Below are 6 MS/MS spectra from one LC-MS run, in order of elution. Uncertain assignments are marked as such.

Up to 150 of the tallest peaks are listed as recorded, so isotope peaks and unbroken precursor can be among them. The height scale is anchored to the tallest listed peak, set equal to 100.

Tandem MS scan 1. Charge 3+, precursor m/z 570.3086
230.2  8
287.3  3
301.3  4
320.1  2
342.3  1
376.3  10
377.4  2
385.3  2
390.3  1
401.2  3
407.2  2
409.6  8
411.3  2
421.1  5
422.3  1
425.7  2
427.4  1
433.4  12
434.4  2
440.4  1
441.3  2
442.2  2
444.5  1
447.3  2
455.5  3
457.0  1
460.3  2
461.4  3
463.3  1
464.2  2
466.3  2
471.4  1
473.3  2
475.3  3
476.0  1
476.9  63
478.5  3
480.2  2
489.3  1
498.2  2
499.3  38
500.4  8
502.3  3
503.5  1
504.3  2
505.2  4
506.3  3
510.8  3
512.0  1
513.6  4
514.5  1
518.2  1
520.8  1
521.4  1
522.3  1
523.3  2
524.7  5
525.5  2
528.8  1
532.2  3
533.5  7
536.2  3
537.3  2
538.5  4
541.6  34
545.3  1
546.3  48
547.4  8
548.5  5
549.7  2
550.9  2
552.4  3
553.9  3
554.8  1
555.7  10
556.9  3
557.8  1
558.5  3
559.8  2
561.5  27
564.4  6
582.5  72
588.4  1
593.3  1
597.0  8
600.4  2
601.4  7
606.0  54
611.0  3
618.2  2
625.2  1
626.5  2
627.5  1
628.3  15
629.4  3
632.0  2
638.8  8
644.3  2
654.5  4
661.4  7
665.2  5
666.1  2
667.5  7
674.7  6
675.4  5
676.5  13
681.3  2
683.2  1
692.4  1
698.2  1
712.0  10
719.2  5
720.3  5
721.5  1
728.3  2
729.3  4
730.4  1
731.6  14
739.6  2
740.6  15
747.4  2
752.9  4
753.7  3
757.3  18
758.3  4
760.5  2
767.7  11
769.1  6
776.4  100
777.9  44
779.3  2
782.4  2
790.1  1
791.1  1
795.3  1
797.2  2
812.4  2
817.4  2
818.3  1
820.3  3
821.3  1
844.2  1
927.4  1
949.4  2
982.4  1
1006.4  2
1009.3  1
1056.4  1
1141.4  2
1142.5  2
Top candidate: [+229.1629]-GPDEEAVVDLGK[+229.1629], carrying a sodium ion in place of a proton (+21.982 Da) at an undetermined site
Probability correct: 0.90
Other candidates: none
Interpreted peaks: 287.3 (b1+), 376.3 (y1+), 377.4 (y1+ isotope), 425.7 (b6++), 433.4 (y2+), 434.4 (y2+ isotope), 475.3 (b7++), 499.3 (b3+), 500.4 (b3+ isotope), 541.6 (y8++), 546.3 (y3+), 547.4 (y3+ isotope), 582.5 (b9++), 597.0 (y9-H2O++), 606.0 (y9++), 628.3 (b4+), 629.4 (b4+ isotope), 638.8 (b10++), 661.4 (y4+), 712.0 (y11++), 949.4 (b7+)

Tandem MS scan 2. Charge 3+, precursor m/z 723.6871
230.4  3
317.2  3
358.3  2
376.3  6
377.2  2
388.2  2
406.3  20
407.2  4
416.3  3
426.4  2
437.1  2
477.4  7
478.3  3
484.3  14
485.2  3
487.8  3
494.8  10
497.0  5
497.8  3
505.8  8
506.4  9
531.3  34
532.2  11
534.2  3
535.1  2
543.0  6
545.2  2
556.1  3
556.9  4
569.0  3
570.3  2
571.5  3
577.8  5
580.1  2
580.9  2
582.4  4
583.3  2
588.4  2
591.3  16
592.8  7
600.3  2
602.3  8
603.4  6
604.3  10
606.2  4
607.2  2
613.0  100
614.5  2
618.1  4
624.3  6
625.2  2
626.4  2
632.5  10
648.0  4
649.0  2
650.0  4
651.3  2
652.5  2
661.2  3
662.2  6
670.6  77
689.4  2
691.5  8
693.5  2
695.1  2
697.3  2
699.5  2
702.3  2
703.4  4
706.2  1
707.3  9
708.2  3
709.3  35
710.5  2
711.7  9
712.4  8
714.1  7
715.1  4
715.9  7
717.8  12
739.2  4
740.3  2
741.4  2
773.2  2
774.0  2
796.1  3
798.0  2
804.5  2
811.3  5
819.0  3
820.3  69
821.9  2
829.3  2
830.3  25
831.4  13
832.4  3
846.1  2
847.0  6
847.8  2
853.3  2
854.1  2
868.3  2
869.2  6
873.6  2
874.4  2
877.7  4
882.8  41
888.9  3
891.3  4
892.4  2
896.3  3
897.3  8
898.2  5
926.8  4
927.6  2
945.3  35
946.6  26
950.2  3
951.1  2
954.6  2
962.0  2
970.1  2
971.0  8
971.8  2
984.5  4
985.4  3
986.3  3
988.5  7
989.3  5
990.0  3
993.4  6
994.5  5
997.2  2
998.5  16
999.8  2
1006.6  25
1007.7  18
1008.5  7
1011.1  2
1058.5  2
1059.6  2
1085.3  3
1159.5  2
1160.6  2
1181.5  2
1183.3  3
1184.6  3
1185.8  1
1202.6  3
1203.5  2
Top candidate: no peptide assigned

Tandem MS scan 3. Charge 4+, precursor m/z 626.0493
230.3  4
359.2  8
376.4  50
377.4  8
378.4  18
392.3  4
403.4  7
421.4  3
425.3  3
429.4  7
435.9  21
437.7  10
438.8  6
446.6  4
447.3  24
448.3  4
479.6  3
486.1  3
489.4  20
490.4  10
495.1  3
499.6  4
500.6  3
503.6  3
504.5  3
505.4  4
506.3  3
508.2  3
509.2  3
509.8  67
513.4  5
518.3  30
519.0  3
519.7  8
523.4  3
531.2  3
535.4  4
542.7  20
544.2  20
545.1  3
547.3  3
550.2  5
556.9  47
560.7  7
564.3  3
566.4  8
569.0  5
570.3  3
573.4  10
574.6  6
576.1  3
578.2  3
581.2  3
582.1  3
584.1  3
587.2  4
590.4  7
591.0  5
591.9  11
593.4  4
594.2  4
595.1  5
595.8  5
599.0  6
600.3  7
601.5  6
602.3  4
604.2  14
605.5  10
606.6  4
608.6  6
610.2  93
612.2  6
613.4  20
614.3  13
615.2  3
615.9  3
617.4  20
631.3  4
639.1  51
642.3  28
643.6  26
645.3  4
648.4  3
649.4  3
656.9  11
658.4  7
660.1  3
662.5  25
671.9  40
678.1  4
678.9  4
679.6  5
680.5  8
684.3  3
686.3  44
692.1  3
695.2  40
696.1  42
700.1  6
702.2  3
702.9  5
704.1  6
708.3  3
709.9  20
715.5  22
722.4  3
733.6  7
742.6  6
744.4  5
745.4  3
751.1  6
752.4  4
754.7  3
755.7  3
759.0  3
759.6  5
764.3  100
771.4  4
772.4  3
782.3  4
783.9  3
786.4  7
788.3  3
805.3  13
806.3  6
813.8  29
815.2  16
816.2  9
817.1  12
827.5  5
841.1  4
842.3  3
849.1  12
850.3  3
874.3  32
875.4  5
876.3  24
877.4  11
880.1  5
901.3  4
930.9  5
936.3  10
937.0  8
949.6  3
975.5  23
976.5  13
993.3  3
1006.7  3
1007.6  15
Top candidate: [+229.1629]-EPGEYAVHIMC[+57.0215]DDEDIK[+229.1629] + a sodium ion in place of a proton (+21.982 Da) (site open)
Probability correct: 0.90
Other candidates: none
Interpreted peaks: 359.2 (b1+), 376.4 (y1+), 377.4 (y1+ isotope), 378.4 (y4++), 435.9 (y5++), 489.4 (y2+), 509.8 (y10+++), 513.4 (b3+), 542.7 (y11+++), 556.9 (b8++), 566.4 (y12+++), 573.4 (y7++), 604.2 (y3+), 613.4 (b9++), 639.1 (y8++), 642.3 (b4+), 695.2 (y9++), 764.3 (y10++), 805.3 (b5+), 806.3 (b5+ isotope), 813.8 (y11++), 849.1 (y12++), 874.3 (b13++), 876.3 (b6+), 877.4 (b6+ isotope), 975.5 (b7+), 976.5 (b7+ isotope)

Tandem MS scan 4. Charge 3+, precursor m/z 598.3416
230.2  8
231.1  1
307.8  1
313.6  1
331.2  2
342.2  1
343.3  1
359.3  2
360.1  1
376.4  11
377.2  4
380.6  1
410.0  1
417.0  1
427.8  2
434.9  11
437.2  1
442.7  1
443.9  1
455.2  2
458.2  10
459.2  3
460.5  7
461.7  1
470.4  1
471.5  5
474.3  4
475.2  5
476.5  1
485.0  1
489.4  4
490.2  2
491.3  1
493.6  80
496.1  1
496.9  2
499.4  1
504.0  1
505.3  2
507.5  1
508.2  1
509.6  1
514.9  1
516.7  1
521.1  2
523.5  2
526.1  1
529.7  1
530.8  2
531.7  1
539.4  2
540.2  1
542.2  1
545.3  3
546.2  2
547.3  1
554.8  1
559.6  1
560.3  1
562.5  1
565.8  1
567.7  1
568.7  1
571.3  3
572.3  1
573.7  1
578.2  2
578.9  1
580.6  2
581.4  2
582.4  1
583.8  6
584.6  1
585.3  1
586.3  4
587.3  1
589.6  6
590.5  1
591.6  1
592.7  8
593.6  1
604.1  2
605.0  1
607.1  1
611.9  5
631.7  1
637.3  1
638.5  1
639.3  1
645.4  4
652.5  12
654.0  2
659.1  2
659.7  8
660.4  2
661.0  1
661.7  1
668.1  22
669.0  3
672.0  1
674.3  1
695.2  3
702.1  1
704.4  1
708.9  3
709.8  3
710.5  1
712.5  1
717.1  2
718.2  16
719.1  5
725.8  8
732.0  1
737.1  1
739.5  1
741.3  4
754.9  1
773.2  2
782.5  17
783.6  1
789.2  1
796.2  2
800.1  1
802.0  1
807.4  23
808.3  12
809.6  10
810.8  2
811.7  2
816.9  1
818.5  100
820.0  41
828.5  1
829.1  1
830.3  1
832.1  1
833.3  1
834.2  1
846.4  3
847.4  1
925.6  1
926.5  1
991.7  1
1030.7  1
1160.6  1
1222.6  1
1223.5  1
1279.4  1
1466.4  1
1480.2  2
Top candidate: [+229.1629]-EVIPQEIEEVK[+229.1629], carrying a sodium ion in place of a proton (+21.982 Da) at an undetermined site
Probability correct: 0.80
Other candidates: [+229.1629]-EDDENAGK[+229.1629]VK[+229.1629] via the M+1 peak (0.05); something unlisted (0.15)
Interpreted peaks (first sequence): 376.4 (y1+), 377.2 (y1+ isotope), 434.9 (y5++), 458.2 (b2+), 459.2 (b2+ isotope), 475.2 (y2+), 571.3 (b3+), 572.3 (b3+ isotope), 611.9 (y8++), 659.7 (b9++), 668.1 (y9++ or b4+), 708.9 (y10-H2O++), 718.2 (y10++)

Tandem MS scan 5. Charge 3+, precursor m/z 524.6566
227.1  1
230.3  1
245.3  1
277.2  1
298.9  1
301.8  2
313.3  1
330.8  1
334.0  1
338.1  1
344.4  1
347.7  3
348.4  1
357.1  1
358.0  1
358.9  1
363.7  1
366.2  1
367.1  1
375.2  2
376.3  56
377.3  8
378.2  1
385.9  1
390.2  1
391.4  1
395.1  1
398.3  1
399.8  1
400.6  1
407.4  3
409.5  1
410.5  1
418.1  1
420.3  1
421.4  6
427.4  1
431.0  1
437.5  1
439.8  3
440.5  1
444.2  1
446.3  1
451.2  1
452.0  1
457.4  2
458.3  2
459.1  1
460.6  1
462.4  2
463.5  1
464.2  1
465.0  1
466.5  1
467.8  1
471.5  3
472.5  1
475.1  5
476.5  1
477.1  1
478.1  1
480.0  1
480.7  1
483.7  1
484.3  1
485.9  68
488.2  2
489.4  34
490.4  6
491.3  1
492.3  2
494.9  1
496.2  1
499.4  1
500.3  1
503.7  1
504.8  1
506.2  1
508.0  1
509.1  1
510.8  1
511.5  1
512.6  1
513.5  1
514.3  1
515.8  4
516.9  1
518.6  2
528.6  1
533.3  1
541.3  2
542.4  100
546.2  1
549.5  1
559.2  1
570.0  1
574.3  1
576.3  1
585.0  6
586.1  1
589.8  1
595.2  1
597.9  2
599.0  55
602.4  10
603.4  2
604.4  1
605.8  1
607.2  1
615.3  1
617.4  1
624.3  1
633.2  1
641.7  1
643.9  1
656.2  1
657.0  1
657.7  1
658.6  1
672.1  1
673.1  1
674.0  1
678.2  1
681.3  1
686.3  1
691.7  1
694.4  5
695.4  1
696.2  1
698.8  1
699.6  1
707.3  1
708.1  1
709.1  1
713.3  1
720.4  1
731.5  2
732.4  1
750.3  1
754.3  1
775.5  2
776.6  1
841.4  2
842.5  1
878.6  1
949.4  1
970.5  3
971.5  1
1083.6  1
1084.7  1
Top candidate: [+229.1629]-HVEVFELLK[+229.1629]
Probability correct: 0.99
Other candidates: none
Interpreted peaks: 301.8 (y3++), 347.7 (b4++), 376.3 (y1+), 377.3 (y1+ isotope), 421.4 (b5++), 439.8 (y5++), 485.9 (b6++), 489.4 (y2+), 490.4 (y2+ isotope), 542.4 (b7++), 599.0 (b8++), 602.4 (y3+), 694.4 (b4+), 695.4 (b4+ isotope), 731.5 (y4+), 732.4 (y4+ isotope), 841.4 (b5+), 842.5 (b5+ isotope), 970.5 (b6+), 971.5 (b6+ isotope)

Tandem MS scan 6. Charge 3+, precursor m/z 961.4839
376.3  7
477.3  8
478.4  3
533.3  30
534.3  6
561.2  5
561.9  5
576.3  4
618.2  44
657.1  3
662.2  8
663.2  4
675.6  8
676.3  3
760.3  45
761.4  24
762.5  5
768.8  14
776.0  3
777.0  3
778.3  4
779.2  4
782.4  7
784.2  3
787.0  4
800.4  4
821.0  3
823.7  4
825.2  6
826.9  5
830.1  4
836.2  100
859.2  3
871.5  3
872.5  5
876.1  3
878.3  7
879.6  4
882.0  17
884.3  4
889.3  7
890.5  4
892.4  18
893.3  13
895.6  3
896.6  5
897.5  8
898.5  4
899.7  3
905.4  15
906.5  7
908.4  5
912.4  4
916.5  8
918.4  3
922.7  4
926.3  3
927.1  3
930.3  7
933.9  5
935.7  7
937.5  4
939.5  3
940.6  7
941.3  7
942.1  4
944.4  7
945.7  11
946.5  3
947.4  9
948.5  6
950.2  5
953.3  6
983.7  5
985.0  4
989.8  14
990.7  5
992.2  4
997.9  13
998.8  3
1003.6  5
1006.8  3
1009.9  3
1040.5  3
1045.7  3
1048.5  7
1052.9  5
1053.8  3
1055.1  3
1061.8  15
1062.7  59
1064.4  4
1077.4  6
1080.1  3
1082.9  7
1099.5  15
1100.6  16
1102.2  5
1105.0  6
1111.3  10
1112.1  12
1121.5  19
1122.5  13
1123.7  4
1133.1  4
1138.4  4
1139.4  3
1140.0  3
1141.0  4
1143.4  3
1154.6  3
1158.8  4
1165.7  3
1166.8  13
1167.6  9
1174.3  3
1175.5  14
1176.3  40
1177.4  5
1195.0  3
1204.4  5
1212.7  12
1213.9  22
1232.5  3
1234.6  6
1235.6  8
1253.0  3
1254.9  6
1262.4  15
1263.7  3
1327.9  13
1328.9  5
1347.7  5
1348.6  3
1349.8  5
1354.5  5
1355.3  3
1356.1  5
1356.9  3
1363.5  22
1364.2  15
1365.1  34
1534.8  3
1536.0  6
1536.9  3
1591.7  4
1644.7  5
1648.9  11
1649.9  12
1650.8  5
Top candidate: [+229.1629]-MGDEGGESELLGEDLPLEPSVTK[+229.1629] plus a sodium ion in place of a proton (+21.982 Da), site not determined
Probability correct: 0.90
Other candidates: none
Interpreted peaks: 376.3 (y1+), 477.3 (y2+), 478.4 (y2+ isotope), 533.3 (b3+), 534.3 (b3+ isotope), 576.3 (y3+), 618.2 (b10++), 662.2 (b4+), 663.2 (b4+ isotope), 760.3 (y5+), 761.4 (y5+ isotope), 768.8 (y12++), 836.2 (b14++), 892.4 (b15++), 905.4 (b7+), 906.5 (b7+ isotope), 989.8 (y16++), 997.9 (b17++), 1099.5 (y8+), 1111.3 (y19++), 1121.5 (b9+), 1122.5 (b9+ isotope), 1166.8 (y20-H2O++), 1175.5 (y20++), 1212.7 (y9+), 1234.6 (b10+), 1347.7 (b11+), 1348.6 (b11+ isotope), 1349.8 (y10+), 1648.9 (y13+), 1649.9 (y13+ isotope)

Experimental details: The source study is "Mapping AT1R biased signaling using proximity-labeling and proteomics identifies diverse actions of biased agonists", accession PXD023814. The sample comes from Homo sapiens. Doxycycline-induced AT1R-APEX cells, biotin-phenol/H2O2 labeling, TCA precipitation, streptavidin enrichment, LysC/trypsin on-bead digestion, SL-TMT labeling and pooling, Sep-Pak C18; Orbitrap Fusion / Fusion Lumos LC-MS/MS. Sample conditions: material: cells (streptavidin-enriched proximity-labeled proteins); genotype: doxycycline-inducible AT1R-APEX overexpression; extract: biotin-streptavidin enrichment; method: TMT multiplexed labeling, Orbitrap. The protease used was trypsin. The technique used to fragment the peptides was CID. Expect fragment mass errors of up to 0.5 m/z.